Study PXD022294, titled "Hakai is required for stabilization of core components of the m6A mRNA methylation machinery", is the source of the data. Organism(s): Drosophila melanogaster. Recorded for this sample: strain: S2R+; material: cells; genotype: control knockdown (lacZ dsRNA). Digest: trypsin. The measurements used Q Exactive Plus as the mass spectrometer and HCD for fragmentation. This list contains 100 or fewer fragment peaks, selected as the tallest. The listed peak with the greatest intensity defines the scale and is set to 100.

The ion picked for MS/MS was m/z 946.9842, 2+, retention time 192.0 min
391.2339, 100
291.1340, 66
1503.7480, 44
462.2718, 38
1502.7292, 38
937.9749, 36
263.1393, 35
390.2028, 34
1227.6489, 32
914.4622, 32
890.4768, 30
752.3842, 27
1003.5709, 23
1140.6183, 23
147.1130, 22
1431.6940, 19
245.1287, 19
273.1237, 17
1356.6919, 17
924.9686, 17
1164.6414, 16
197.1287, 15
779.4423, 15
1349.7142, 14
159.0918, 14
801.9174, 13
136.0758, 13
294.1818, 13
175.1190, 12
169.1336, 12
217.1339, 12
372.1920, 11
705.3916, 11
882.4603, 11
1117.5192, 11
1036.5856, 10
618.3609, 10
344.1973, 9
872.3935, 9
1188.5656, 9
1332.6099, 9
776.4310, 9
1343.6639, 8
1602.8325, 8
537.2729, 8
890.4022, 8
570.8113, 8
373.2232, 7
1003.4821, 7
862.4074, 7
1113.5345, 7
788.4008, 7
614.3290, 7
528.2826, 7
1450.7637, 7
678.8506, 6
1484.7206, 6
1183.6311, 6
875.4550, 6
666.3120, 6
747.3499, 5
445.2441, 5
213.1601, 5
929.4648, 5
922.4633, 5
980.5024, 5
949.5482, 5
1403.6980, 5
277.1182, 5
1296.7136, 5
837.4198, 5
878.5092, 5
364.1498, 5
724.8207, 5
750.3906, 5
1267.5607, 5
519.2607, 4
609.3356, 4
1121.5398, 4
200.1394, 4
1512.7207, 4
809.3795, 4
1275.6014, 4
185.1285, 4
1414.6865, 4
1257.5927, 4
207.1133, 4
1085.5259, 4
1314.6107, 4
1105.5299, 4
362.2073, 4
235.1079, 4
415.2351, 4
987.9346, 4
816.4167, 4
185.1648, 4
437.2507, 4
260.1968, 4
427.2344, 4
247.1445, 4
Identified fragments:
  391.2339 y3
  291.1340 b2
  1503.7480 y14
  462.2718 y4
  1502.7292 b14
  937.9749 prec-18^2
  263.1393 a2
  390.2028 b3
  1227.6489 y12
  890.4768 y9
  752.3842 y14^2
  1140.6183 y11
  147.1130 y1
  1431.6940 b13
  245.1287 internal PF
  273.1237 b2-18
  1356.6919 y13
  801.9174 y15^2
  294.1818 y2
  217.1339 internal PF-28
  372.1920 b3-18
  705.3916 y7
  618.3609 y6
  872.3935 b7-18
  1188.5656 b10
  776.4310 y8
  1602.8325 y15
  537.2729 b4
  890.4022 b7
  570.8113 y11^2
  373.2232 y3-18
  1003.4821 b8
  862.4074 a7
  614.3290 y12^2
  678.8506 y13^2
  1484.7206 b14-18
  875.4550 y16^2
  666.3120 b5
  445.2441 y4-17
  1403.6980 a13
  277.1182 internal FE
  364.1498 internal FES
  519.2607 b4-18
  1275.6014 b11
  1257.5927 b11-18
  1314.6107 b12-18
  362.2073 a3
  415.2351 internal VAPF
  247.1445 internal FV
Shortlist:
1. (+42.01)-TFVFESHLNASGVAPFK (possible, 45%)
Neutral mass: 1891.954 Da